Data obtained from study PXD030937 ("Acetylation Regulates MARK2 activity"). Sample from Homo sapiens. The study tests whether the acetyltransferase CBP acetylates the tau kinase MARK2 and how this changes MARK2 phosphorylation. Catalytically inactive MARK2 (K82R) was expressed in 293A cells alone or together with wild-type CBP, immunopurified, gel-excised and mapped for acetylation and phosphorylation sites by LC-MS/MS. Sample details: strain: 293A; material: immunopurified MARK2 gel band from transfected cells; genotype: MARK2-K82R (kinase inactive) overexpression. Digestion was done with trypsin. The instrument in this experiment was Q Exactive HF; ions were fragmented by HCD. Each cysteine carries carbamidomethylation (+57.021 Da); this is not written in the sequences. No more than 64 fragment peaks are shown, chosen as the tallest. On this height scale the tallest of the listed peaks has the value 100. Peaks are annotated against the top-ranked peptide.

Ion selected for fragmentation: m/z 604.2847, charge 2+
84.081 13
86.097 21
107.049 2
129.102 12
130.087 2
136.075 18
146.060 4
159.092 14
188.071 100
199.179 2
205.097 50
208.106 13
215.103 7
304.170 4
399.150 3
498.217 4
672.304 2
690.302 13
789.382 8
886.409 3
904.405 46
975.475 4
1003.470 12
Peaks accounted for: K-NH3 immonium 84.08, Y immonium 136.08, W immonium 159.09, y1 205.10, internal VD 215.10, y2 304.17, internal DGPE 399.15, b6-H2O 672.30, b6 690.30, b7 789.38, b8-H2O 886.41, b8 904.41, a9 975.48, b9 1003.47
Top candidate: KYDGPEVDVW
Confidence in the match: 0.90
Lower-ranked matches: none in contention
PTMs: none
Monoisotopic mass: 1206.5557 Da
Bond coverage: 4 of 9
Neutral mass: 1206.555 Da
Stretches of unproven order: K1-E6